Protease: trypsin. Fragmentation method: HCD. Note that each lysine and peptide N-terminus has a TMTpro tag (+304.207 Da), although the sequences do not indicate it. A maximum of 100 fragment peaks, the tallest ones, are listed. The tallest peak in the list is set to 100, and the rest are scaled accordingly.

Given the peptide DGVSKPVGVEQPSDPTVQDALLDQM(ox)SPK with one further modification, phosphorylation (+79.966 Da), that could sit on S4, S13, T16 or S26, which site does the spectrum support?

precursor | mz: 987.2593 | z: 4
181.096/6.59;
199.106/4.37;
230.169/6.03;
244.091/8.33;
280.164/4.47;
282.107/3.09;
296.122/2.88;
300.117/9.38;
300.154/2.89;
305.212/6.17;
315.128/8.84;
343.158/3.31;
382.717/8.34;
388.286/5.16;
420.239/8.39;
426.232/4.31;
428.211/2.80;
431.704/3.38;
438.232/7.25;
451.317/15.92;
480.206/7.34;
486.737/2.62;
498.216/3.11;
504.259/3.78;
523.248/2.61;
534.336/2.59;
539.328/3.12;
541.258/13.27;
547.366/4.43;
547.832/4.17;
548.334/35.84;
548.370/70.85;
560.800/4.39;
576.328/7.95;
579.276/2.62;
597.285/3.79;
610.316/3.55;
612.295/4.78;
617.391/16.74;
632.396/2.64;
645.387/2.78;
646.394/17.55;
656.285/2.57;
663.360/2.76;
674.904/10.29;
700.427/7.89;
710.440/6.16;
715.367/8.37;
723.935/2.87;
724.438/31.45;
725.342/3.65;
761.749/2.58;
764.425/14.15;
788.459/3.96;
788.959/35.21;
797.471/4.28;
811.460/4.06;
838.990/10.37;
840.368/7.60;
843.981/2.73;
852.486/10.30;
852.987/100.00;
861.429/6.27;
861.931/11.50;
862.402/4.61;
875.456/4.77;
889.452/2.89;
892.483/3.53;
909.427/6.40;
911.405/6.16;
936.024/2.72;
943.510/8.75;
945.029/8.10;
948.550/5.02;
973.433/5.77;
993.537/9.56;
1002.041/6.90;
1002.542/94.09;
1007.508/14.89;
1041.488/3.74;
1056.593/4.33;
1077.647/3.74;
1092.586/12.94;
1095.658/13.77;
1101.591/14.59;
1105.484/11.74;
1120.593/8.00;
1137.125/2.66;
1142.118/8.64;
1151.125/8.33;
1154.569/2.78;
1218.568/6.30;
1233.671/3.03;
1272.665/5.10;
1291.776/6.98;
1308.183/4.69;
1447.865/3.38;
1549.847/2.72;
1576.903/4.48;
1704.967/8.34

The modification lies on S26, hence DGVSKPVGVEQPSDPTVQDALLDQM(ox)S(ph)PK. Placement on S26 fits y_3 at 715.367, b_16²⁺ at 1101.591 and y_6 at 1105.484; placement on T16 does not. A modification at S26 accounts for b_14²⁺ at 1002.542, b_16²⁺ at 1101.591 and y_6 at 1105.484, whereas one at S13 does not. The fragment evidence, b_10²⁺ at 788.959, b_11²⁺ at 852.987 and b_14²⁺ at 1002.542, agrees with S26 but not with S4.

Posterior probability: 99%
Peaks accounted for:
852.99  b_11²⁺
1002.54  b_14²⁺
548.37  y_2
548.33  b_5²⁺
788.96  b_10²⁺
724.44  b_9²⁺
646.39  b_7²⁺
617.39  y_3-H3PO4
451.32  y_1
1007.51  y_6-H3PO4
1101.59  b_16²⁺
764.43  y_4-H3PO4
1095.66  b_5
541.26  int. PTVQD
1092.59  b_16-H2O²⁺
1105.48  y_6
674.90  b_8²⁺
993.54  b_14-H2O²⁺
300.12  int. PSD
315.13  int. QDA
1142.12  b_17-H2O²⁺
420.24  b_1
715.37  y_3
382.72  y_4-H3PO4²⁺
1704.97  b_11
244.09  int. QD
1151.13  b_17²⁺
945.03  b_13²⁺
1120.59  y_7-H3PO4
576.33  b_3
1291.78  b_7
181.10  int. PT-H2O
1218.57  y_7
305.21  whole tag
973.43  y_5-NH3
1272.67  b_19²⁺
612.30  int. PTVQDA
1308.18  b_20²⁺
862.40  y_4
1576.90  b_10
560.80  y_7-H3PO4²⁺
199.11  int. PT
426.23  int. PTVQ
597.29  int. PSDPTV
504.26  y_6-H3PO4²⁺
1041.49  y_6-CH4SO
1077.65  b_5-H2O
610.32  int. PVGVEQ
892.48  y_5-H3PO4
431.70  y_4²⁺
1447.87  b_9
343.16  int. VQD
539.33  b_5-H2O²⁺
498.22  int. PSDPT
282.11  int. PSD-H2O
1233.67  y_8-H3PO4
300.15  int. DAL
428.21  int. QDAL
1154.57  y_7-CH4SO
663.36  b_4
843.98  b_11-H2O²⁺
936.02  b_13-H2O²⁺